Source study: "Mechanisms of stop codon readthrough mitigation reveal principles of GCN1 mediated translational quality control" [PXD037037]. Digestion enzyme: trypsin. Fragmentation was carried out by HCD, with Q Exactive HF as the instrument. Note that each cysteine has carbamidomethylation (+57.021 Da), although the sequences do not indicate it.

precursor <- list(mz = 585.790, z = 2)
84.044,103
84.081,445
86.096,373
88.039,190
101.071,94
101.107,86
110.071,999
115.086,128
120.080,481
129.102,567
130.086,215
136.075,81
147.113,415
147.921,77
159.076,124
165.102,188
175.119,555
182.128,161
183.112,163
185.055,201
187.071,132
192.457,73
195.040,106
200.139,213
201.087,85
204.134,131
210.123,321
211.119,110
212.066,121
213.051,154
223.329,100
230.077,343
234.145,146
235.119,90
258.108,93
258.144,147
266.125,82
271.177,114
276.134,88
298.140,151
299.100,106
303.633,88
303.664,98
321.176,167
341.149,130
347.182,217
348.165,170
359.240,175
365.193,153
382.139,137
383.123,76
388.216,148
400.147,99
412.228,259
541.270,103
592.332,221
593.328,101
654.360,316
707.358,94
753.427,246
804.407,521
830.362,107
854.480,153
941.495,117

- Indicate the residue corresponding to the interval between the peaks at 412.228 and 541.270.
  The difference is 129.042, which corresponds to glutamate (E), residue mass 129.043.

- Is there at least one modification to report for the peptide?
  None to report.

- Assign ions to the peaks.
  {"y1": 147.113, "y3": 412.228, "y4": 541.270, "y5": 654.360, "y6": 753.427, "y7": 854.480, "y8": 941.495, "b2": 230.077, "y1-18": 129.102, "y1-17": 130.086, "y2-17": 258.144, "b2-18": 212.066, "b2-17": 213.051, "b3-18": 299.100, "b4-18": 400.147, "a1": 88.039, "immonium E-18": 84.044, "immonium K-17": 84.081, "immonium L/I": 86.096, "immonium Q": 101.071, "immonium K": 101.107, "immonium H": 110.071}

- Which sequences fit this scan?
  DNSTVLEHQK 0.99

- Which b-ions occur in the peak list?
  b2.

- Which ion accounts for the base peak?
  Peak at m/z 110.071, assigned immonium H: the immonium ion of histidine.

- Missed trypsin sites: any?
  Zero.